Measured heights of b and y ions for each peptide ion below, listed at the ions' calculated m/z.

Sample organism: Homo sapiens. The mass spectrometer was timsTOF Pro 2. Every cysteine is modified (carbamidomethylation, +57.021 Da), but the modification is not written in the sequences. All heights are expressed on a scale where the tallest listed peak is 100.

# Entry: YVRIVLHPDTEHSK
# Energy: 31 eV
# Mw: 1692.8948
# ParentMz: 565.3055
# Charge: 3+
mass,Relative,ion
1323.706,31,b11
881.536,61,b7
813.374,80,y7
774.402,47,b13^2
744.477,100,b6
730.886,61,b12^2
716.321,29,y6
662.356,63,b11^2
631.393,50,b5
601.294,27,y5
597.835,45,b10^2
581.796,22,y10^2
547.311,98,b9^2
500.246,51,y4
489.798,53,b8^2
475.720,79,y8^2
441.271,21,b7^2
407.190,83,y7^2
371.204,52,y3
234.145,46,y2

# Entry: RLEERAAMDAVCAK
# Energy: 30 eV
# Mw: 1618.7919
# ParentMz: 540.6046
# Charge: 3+
mass,Relative,ion
936.428,18,y9
865.391,16,y8
794.354,19,y7
755.416,15,b6
737.350,21,b13^2
732.353,32,y13^2
701.832,100,b12^2
675.811,52,y12^2
663.313,61,y6
621.817,65,b11^2
611.289,31,y11^2
572.282,91,b10^2
548.286,25,y5
546.768,33,y10^2
536.764,81,b9^2
528.278,28,b4
477.249,35,y4
399.235,51,b3
397.680,32,y7^2
378.181,26,y3
342.693,45,b5^2
332.160,71,y6^2
218.150,29,y2

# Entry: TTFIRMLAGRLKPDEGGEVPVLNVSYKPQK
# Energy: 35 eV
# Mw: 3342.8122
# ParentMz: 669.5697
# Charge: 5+
mass,Relative,ion
1272.731,7,y11
1248.176,8,b23^2
1191.154,13,b22^2
1177.147,10,y21^2
1175.678,7,y10
1134.612,14,b21^2
1085.078,8,b20^2
1076.610,23,y9
1036.552,51,b19^2
987.017,49,b18^2
978.507,8,y18^2
963.526,40,y8
934.518,2,b8
922.496,12,b17^2
893.985,11,b16^2
872.467,7,y16^2
865.475,17,b15^2
863.481,4,b7
849.483,41,y7
807.946,12,y15^2
800.953,14,b14^2
779.435,12,y14^2
750.414,100,y6
750.397,29,b6
743.440,10,b13^2
694.913,16,b12^2
686.403,16,y12^2
663.382,21,y5
636.869,51,y11^2
630.866,14,b11^2
619.356,11,b5
588.343,16,y10^2
574.324,8,b10^2
538.809,16,y9^2
500.319,27,y4
482.267,17,y8^2
467.763,12,b8^2
425.245,31,y7^2
375.711,18,y6^2
375.702,24,b6^2
372.224,54,y3
332.195,1,y5^2
310.182,6,b5^2
203.103,9,b2

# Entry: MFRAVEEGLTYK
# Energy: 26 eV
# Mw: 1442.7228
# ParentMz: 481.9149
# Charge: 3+
mass,Relative,ion
920.429,30,b8
863.408,38,b7
839.415,48,y7
734.365,36,b6
710.372,77,y6
656.848,100,y11^2
605.323,58,b5
583.314,59,y10^2
581.329,63,y5
524.308,35,y4
506.254,67,b4
435.217,31,b3
411.224,51,y3
367.686,99,b6^2
310.176,49,y2